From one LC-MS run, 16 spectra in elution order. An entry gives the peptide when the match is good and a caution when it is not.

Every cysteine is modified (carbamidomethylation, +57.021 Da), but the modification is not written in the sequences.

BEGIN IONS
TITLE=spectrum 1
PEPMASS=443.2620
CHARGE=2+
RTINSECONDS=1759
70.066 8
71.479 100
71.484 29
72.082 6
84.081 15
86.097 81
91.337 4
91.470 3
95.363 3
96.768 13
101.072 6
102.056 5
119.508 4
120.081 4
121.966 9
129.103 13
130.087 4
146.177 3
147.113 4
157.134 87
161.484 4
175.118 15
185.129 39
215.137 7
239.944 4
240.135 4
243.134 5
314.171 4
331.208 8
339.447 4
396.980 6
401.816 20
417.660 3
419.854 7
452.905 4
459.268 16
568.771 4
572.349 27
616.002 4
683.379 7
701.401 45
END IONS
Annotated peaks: 72.082 immonium V, 86.097 immonium L/I, 101.072 immonium Q, 102.056 immonium E, 157.134 a2, 175.118 y1, 185.129 b2, 215.137 int LE-CO, 243.134 int LE, 314.171 b3, 331.208 y3, 459.268 y4, 572.349 y5, 683.379 y6-H2O, 701.401 y6
Ranking:
- ALELQGVR	confident
Formula: C38H68N12O12
Theoretical neutral mass: 884.5080 Da
Mass error: +1.7 ppm
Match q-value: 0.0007
Observed mass: 884.509 Da

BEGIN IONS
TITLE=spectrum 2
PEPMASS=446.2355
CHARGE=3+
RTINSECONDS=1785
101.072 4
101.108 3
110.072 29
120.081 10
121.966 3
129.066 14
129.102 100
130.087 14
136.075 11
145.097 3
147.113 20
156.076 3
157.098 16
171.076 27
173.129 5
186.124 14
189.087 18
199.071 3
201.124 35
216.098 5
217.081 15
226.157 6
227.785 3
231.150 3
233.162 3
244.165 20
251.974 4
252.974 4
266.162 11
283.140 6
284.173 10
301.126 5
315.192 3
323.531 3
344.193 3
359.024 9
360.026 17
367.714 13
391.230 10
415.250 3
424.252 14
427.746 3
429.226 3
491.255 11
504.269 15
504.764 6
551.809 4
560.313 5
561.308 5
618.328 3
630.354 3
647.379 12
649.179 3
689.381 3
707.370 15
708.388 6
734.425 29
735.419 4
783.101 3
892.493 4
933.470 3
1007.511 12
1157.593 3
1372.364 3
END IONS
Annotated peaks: 101.108 immonium K, 110.072 immonium H, 120.081 immonium F, 129.102 y1-H2O, 130.087 y1-NH3, 136.075 immonium Y, 147.113 y1, 189.087 a2, 199.071 b2-H2O, 217.081 b2, 266.162 y2-H2O, 284.173 y2, 429.226 y3-H2O, 504.269 y8++, 551.809 y9-H2O++, 560.313 y4, 618.328 y10++, 892.493 y7, 1007.511 y8
Ranking:
- TDIDGKFLYHK	confident
Formula: C62H93N15O18
Theoretical neutral mass: 1335.6823 Da
Mass error: +1.8 ppm
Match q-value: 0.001
Observed mass: 1335.685 Da

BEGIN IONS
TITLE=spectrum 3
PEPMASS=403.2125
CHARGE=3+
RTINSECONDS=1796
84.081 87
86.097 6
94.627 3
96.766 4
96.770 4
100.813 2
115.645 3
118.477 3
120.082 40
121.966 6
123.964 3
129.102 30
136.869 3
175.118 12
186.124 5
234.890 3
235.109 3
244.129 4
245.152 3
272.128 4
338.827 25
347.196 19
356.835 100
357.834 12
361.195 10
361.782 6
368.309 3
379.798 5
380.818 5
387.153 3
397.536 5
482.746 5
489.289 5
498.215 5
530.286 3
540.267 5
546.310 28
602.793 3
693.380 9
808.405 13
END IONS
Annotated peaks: 84.081 immonium K-NH3, 120.082 immonium F, 175.118 y1, 244.129 b2, 245.152 y3++, 347.196 y5++, 361.195 y2, 397.536 precursor-NH3+++, 482.746 y8++, 489.289 y3, 498.215 b5-NH3, 540.267 y9++, 546.310 y4, 693.380 y5, 808.405 y6
Ranking:
- KDGVDFGKWR	confident
Formula: C55H82N16O15
Theoretical neutral mass: 1206.6146 Da
Mass error: +0.9 ppm
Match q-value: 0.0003
Observed mass: 1206.616 Da

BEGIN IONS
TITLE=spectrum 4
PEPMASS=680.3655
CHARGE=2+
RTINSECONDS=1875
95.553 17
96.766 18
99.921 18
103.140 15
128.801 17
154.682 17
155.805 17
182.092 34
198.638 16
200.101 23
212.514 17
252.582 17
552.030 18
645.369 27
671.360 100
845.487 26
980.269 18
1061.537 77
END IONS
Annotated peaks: 182.092 b2-H2O, 200.101 b2, 645.369 y6, 671.360 precursor-H2O++, 845.487 y8, 1061.537 y10
Ranking:
- QAVDTTVNGVSIR	probable
Formula: C56H98N18O21
Theoretical neutral mass: 1358.7154 Da
Mass error: +0.8 ppm
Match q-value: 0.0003
Observed mass: 1358.716 Da

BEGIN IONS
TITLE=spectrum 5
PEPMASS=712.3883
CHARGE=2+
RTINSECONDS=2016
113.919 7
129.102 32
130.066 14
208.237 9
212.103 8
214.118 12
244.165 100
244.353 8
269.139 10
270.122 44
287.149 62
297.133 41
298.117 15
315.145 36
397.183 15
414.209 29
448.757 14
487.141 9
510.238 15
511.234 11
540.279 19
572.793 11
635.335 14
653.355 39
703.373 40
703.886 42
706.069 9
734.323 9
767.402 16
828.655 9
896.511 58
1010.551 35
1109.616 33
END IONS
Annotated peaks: 129.102 y1-H2O, 212.103 int NP, 214.118 int VN, 244.165 y2, 287.149 a2, 297.133 b2-H2O, 298.117 b2-NH3, 315.145 b2, 397.183 b3-NH3, 414.209 b3, 448.757 y9++, 510.238 b4-H2O, 511.234 b4-NH3, 703.373 precursor-H2O++, 896.511 y9, 1010.551 y10, 1109.616 y11
Ranking:
- QWVNPAAGDKLPK	probable
Formula: C65H102N18O18
Theoretical neutral mass: 1422.7619 Da
Mass error: +0.1 ppm
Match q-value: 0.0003
Observed mass: 1422.762 Da

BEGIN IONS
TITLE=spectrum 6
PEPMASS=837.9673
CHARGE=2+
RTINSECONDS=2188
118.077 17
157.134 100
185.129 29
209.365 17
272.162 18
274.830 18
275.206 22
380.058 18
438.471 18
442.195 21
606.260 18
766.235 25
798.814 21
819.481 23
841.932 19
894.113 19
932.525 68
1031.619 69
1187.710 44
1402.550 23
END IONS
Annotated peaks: 157.134 a2, 185.129 b2, 272.162 b3, 275.206 y2, 932.525 y8, 1031.619 y9, 1187.710 y11
Ranking:
- AISESGVVLTTNLDKK	probable
Formula: C72H127N19O26
Theoretical neutral mass: 1673.9200 Da
Mass error: +0.0 ppm
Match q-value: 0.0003
Observed mass: 1673.920 Da

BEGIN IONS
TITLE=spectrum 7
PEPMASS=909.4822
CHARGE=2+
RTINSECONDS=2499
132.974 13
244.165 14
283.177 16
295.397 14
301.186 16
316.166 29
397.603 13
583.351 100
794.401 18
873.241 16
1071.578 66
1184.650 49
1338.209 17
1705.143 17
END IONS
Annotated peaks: 244.165 y2, 283.177 y3-H2O, 301.186 y3, 316.166 b3-H2O, 583.351 y6, 1071.578 y10, 1184.650 y11
Ranking:
- FSVATQICNITPGKGPK	probable
Formula: C80H132N22O24S
Theoretical neutral mass: 1816.9506 Da
Mass error: -0.4 ppm
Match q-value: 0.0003
Observed mass: 1816.950 Da

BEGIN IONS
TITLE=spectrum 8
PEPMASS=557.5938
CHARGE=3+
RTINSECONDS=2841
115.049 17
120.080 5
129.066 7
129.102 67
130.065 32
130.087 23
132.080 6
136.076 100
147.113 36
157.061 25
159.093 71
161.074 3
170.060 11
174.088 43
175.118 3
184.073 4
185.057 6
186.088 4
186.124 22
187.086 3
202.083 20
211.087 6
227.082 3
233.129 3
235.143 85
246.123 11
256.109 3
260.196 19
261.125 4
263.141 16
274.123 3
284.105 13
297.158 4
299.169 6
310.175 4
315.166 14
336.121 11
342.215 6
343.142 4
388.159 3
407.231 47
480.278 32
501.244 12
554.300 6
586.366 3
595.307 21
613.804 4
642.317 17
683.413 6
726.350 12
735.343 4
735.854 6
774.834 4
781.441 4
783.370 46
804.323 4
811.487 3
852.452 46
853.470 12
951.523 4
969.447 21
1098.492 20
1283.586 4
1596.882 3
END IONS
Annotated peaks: 129.102 y1-H2O, 130.087 y1-NH3, 136.076 immonium Y, 147.113 y1, 159.093 immonium W, 174.088 a2, 184.073 b2-H2O, 185.057 b2-NH3, 186.124 int GK, 202.083 b2, 260.196 y2, 297.158 int GKE-H2O, 315.166 int GKE, 336.121 int DGY, 388.159 b3, 480.278 y4, 501.244 int WGKE, 595.307 y5, 613.804 y10++, 642.317 y11++, 726.350 y6, 735.343 y12++, 783.370 y7, 969.447 y8, 1098.492 y9, 1283.586 y11
Ranking:
- NSWGKEWGMDGYIK	confident
Formula: C76H107N19O22S
Theoretical neutral mass: 1669.7559 Da
Mass error: +2.2 ppm
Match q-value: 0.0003
Observed mass: 1669.760 Da

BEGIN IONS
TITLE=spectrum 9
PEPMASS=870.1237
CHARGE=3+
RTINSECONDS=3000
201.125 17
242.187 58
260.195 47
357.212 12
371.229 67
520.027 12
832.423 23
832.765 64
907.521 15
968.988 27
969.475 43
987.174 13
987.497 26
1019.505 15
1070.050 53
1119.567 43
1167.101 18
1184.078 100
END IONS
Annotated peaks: 201.125 int VT, 242.187 b2, 260.195 y2, 357.212 int KEV, 371.229 b3, 832.423 y21+++, 832.765 y21+++ isotope, 968.988 y16++, 1019.505 y17++, 1070.050 y18++, 1119.567 y19++, 1184.078 y20++
Ranking:
- IKEVTTPYVRDEELSCSVLELK	likely
- IKDLTTPYVRDEELSCSVLELK	unlikely
Observed mass: 2607.349 Da

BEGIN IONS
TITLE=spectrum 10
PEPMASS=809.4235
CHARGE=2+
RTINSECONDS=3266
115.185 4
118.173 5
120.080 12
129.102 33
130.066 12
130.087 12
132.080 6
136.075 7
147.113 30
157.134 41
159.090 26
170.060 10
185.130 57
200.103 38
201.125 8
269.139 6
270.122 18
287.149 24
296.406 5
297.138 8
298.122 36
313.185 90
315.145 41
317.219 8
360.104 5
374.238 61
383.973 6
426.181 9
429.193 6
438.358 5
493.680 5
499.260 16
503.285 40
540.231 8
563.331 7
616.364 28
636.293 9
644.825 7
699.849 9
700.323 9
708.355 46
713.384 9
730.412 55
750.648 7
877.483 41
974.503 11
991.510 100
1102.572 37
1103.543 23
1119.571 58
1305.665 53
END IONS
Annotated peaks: 120.080 immonium F, 129.102 y1-H2O, 130.087 y1-NH3, 147.113 y1, 157.134 a2, 159.090 immonium W, 185.130 b2, 200.103 int AQ, 287.149 int QW-CO, 313.185 b3, 315.145 int QW, 317.219 y3, 374.238 y4, 499.260 b4, 503.285 y5, 616.364 y6, 644.825 y11-NH3++, 708.355 y12-H2O++, 713.384 y7-NH3, 730.412 y7, 877.483 y8, 974.503 y9-NH3, 991.510 y9, 1102.572 y10-NH3, 1119.571 y10, 1305.665 y11
Ranking:
- IAQWQNFNLEGGLK	confident
Formula: C74H112N20O21
Theoretical neutral mass: 1616.8311 Da
Mass error: +0.8 ppm
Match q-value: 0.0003
Observed mass: 1616.832 Da

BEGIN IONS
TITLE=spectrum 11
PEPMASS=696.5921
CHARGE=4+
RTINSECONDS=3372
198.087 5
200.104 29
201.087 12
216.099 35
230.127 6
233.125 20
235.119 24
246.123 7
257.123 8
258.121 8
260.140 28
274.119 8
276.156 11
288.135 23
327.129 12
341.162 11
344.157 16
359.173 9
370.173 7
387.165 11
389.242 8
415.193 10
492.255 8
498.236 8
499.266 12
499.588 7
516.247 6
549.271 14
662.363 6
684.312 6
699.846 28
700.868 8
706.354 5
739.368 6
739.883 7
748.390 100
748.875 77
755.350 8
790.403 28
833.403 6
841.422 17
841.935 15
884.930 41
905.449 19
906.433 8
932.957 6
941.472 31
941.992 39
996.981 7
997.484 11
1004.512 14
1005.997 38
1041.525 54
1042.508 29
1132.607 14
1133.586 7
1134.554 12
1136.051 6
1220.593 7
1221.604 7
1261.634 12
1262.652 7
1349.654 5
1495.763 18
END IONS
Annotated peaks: 198.087 b3-H2O, 200.104 int AQ, 201.087 int AE, 216.099 b3, 235.119 int PH, 246.123 int SW-CO, 260.140 int TW-CO, 274.119 int SW, 276.156 y2, 288.135 int TW, 327.129 b4-NH3, 341.162 int ATW-H2O, 344.157 b4, 359.173 int ATW, 387.165 int WAE, 389.242 y3, 415.193 b5, 492.255 int PHEK, 498.236 b6-H2O, 499.266 y13+++, 516.247 b6, 549.271 y4, 662.363 y5, 684.312 b19+++, 699.846 y12++, 706.354 int PHEKVD, 739.368 y13-H2O++, 739.883 y13-NH3++, 748.390 y13++, 755.350 b8-H2O, 790.403 y7, 841.422 y14++, 884.930 y15++, 905.449 y8, 932.957 y16-NH3++, 941.472 y16++, 996.981 y17-H2O++, 997.484 b18++, 1004.512 y9, 1005.997 y17++, 1041.525 y18++, 1132.607 y10, 1134.554 y19++, 1220.593 y21++, 1261.634 y11, 1495.763 y13
Ranking:
- SGAQATWAELSWPHEKVDGALCLEK	confident
Formula: C123H187N33O39S
Theoretical neutral mass: 2782.3385 Da
Mass error: +0.3 ppm
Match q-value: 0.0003
Observed mass: 2782.339 Da

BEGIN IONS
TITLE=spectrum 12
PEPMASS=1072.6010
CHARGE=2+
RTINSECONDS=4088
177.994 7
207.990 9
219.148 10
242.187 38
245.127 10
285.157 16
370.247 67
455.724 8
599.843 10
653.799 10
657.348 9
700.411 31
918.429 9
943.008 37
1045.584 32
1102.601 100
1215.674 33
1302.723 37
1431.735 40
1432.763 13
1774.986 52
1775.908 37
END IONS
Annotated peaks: 242.187 b2, 245.127 int PF, 370.247 b3, 599.843 y11-NH3++, 700.411 y6, 943.008 y17-H2O++, 1045.584 y9, 1102.601 y10, 1215.674 y11, 1302.723 y12, 1431.735 y13, 1774.986 y16
Ranking:
- LKQPFVESLGPFTPAIFPR	probable
Formula: C104H158N24O25
Theoretical neutral mass: 2143.1830 Da
Mass error: +2.1 ppm
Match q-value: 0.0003
Observed mass: 2143.187 Da

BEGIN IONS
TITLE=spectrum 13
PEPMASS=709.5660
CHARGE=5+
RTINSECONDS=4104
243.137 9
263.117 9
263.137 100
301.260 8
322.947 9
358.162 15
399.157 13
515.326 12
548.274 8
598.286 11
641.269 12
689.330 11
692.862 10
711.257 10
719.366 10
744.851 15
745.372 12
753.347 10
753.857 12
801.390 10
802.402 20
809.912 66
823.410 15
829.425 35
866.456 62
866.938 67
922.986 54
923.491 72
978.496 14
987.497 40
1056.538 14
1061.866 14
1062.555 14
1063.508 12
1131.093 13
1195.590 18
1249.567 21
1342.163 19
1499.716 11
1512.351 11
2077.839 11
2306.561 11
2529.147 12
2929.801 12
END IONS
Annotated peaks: 263.137 b2, 358.162 int VEE, 689.330 y11++, 744.851 y12-NH3++, 745.372 y6-H2O, 801.390 y13-NH3++, 802.402 y7-H2O, 809.912 y13++, 866.456 y14++, 922.986 y15++, 923.491 y15++ isotope, 978.496 y16-H2O++, 987.497 y16++, 1249.567 y10, 1342.163 y23++
Ranking:
- VYVEELKPTPEGDLEILLQKWENGECAQKK	probable
Formula: C158H251N39O51S
Theoretical neutral mass: 3542.7967 Da
Mass error: -0.9 ppm
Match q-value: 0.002
Observed mass: 3542.794 Da

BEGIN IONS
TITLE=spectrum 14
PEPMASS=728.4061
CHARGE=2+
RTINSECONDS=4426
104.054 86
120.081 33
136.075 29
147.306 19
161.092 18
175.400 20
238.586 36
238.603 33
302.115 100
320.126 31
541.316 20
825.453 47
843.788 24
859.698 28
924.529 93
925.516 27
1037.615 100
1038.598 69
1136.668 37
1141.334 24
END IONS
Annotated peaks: 104.054 immonium M, 120.081 immonium F, 136.075 immonium Y, 161.092 a2, 302.115 b3-H2O, 320.126 b3, 825.453 y6, 924.529 y7, 1037.615 y8, 1136.668 y9
Ranking:
- TSMVLVNYLLFR	probable
Formula: C68H110N16O17S
Theoretical neutral mass: 1454.7956 Da
Mass error: +1.4 ppm
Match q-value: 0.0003
Observed mass: 1454.798 Da

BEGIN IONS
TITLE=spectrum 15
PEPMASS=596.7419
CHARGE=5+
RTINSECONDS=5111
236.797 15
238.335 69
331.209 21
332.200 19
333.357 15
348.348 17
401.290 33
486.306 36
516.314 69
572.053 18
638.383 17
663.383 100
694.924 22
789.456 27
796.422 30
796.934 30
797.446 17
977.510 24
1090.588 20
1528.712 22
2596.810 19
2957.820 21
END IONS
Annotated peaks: 332.200 y5++, 401.290 y3, 486.306 b4, 516.314 y4, 638.383 b11++, 663.383 y5, 694.924 b12++, 796.422 y13++, 977.510 y8, 1090.588 y9
Ranking:
- KFPLEPLITHVLPFEKINEAFDLLR	probable
Formula: C143H223N33O36
Theoretical neutral mass: 2978.6634 Da
Mass error: +3.3 ppm
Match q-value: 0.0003
Observed mass: 2978.673 Da

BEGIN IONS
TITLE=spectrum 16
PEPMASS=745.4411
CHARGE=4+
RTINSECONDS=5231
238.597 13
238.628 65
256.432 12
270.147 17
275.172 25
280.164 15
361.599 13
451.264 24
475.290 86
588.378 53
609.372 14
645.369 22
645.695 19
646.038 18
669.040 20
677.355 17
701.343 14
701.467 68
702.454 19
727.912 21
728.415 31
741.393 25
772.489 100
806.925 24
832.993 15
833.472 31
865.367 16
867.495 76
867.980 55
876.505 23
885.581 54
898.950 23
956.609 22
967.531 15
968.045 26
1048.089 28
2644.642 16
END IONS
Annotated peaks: 275.172 y3, 475.290 y5, 588.378 y6, 701.467 y7, 727.912 b13++, 728.415 b13++ isotope, 772.489 y8, 832.993 b15++, 867.495 b16-H2O++, 867.980 b16-NH3++, 876.505 b16++, 885.581 y9, 956.609 y10, 967.531 b18-H2O++, 968.045 b18-NH3++
Ranking:
- LALRNPDKNVVFSPLSISAALAILSLGAK	probable
Formula: C136H232N36O38
Theoretical neutral mass: 2977.7328 Da
Mass error: +0.8 ppm
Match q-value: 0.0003
Observed mass: 2977.735 Da

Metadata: The sample was sourced from Rattus norvegicus. The study examines how the pesticide and mitochondrial complex I inhibitor tebufenpyrad affects liver cells using proteomics. Primary rat hepatocytes were exposed for 24 hours to tebufenpyrad or a DMSO solvent control in triplicate, and both cell lysates and culture media (secretome) were analysed. Cells lysed in IP lysis buffer; media proteins acetone-precipitated; urea denaturation, TCEP reduction, iodoacetamide alkylation, trypsin digestion, C18 tip desalting; LC-MS/MS on Q Exactive. The sample: treatment: vehicle (DMSO); dose: 0 µM (1% DMSO); time: 24 h. Protease used: trypsin. MS used: Q Exactive.